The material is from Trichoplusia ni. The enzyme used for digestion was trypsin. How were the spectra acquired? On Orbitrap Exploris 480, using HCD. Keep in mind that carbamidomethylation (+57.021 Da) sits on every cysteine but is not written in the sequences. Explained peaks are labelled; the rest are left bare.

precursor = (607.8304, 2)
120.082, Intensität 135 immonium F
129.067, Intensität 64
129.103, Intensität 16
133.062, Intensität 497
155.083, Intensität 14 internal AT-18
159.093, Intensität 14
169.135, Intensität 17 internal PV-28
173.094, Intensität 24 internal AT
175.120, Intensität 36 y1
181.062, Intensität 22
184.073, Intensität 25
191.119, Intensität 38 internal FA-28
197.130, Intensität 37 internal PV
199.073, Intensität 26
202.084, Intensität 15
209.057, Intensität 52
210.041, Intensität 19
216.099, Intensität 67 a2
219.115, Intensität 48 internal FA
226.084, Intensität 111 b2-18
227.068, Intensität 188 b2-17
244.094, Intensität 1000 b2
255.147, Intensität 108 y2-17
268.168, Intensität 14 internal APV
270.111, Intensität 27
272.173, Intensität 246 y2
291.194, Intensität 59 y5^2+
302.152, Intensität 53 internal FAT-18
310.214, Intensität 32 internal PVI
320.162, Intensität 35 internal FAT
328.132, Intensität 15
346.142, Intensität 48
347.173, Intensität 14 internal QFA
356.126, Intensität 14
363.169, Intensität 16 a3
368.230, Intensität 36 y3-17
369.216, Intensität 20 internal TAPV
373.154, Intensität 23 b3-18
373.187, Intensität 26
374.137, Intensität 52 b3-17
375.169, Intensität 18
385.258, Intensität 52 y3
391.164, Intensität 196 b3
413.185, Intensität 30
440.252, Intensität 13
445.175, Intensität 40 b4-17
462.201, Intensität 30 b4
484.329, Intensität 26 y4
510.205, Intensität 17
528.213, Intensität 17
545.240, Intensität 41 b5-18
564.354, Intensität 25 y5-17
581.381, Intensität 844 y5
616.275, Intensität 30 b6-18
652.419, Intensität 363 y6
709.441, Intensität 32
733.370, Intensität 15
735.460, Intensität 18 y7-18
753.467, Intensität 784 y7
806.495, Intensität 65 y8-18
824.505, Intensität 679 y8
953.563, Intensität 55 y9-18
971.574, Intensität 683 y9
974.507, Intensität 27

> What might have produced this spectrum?
DQFATAPVIPR, 99%

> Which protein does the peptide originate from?
Small ribosomal subunit protein mS31 (LOC113501796, A0A7E5WDV3), residues 71 to 81.

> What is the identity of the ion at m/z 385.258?
m/z 385.258 is assigned as y3, that is, the last 3 residues (IPR), charge 1+.

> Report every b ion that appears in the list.
b2, b3 and b4.

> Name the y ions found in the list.
y1, y2, y3, y4, y5, y6, y7, y8 and y9.